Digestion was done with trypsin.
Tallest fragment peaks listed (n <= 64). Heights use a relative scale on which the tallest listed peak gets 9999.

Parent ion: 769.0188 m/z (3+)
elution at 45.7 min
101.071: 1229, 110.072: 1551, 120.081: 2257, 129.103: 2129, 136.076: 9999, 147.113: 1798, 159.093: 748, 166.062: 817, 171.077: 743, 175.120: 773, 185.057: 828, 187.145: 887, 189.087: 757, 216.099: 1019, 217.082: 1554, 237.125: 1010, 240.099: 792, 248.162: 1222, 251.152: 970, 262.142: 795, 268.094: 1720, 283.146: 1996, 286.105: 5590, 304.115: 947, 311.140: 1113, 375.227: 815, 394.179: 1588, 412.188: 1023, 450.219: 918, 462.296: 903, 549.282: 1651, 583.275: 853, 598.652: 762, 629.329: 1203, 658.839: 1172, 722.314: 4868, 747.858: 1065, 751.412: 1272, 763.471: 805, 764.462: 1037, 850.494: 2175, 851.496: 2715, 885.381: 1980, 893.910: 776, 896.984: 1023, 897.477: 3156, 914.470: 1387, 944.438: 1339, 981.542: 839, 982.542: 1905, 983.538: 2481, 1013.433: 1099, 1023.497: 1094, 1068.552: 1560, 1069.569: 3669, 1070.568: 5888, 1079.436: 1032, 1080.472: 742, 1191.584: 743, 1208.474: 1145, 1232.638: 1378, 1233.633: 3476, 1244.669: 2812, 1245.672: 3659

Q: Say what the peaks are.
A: [(101.07, "imm(Q)"), (129.10, "y1-18"), (136.08, "imm(Y)"), (147.11, "y1"), (262.14, "y2"), (375.23, "y3"), (722.31, "b6"), (751.41, "y6"), (885.38, "b7"), (914.47, "y7"), (1013.43, "b8"), (1191.58, "y9")]

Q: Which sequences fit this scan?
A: RATYDDYQTNYYNYVIDK (confidence 0.99)

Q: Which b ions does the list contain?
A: b6, b7 and b8.

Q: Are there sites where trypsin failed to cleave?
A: After R1; 1 in total.

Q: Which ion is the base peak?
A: The peak at m/z 136.076 is assigned to imm(Y), which represents the immonium ion of tyrosine.